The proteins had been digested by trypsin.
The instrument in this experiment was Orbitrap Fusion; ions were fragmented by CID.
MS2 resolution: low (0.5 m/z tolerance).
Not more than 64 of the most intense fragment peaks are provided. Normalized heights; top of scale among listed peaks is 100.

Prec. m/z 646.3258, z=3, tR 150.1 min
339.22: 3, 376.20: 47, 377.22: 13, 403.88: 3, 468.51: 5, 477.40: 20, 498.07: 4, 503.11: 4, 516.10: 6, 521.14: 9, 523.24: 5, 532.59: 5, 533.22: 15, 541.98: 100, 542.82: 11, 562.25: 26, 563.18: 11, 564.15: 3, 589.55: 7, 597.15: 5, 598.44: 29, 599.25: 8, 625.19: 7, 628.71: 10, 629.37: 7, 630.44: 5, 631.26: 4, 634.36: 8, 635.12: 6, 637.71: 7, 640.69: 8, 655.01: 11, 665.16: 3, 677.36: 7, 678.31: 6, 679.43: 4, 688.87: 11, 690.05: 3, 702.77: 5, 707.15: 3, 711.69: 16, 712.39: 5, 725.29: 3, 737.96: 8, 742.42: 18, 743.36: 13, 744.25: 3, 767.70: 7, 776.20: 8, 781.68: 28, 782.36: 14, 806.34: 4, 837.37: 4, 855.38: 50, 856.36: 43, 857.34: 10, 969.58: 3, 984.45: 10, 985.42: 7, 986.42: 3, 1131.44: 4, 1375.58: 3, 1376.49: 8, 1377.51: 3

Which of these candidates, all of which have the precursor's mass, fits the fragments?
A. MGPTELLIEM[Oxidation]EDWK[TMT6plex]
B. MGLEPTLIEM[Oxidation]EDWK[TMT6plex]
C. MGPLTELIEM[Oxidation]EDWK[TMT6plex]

MGPTELLIEM[Oxidation]EDWK[TMT6plex], listed as A. Tally of matched b and y ions: 19 for A, 16 for B and 16 for C.

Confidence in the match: very strong, 99%
Matched peaks: 376.20: y1+, 562.25: y2+, 677.36: y3+, 339.22: y3++, 806.34: y4+, 477.40: y5++, 541.98: y6++, 598.44: y7++, 655.01: y8++, 711.69: y9++, 516.10: b5+, 629.37: b6+, 742.42: b7+, 855.38: b8+, 984.45: b9+, 1131.44: b10+, 1375.58: b12+, 781.68: b13++, 498.07: b5-H2O+, 837.37: b8-H2O+, 377.22: y1+ isotope, 563.18: y2+ isotope, 985.42: b9+ isotope